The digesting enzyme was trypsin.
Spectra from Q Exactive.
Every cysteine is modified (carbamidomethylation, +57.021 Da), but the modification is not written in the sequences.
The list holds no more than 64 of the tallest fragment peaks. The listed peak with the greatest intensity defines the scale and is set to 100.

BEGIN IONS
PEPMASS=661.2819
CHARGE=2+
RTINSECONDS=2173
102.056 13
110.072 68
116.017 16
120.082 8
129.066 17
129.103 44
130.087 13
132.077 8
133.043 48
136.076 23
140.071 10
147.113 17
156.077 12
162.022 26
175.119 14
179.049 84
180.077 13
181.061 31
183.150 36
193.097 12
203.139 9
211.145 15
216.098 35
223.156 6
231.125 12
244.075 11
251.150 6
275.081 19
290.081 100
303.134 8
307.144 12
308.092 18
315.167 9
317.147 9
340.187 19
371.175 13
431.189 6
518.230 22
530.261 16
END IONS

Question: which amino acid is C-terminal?
Cysteine [C].

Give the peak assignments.
179.049: y1 | 308.092: y2 | 518.230: y4 | 216.098: b2 | 317.147: b3 | 431.189: b4 | 530.261: b5 | 290.081: y2-18 | 315.167: int. TNV | 340.187: int. PIE | 371.175: int. CPI | 102.056: imm(E) | 133.043: imm(C(cam))

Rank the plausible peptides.
TNTNVNCPIEC (confident, 99%)

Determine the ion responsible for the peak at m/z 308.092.
The identity of the m/z 308.092 peak is y2: the last 2 residues (EC), charge 1+.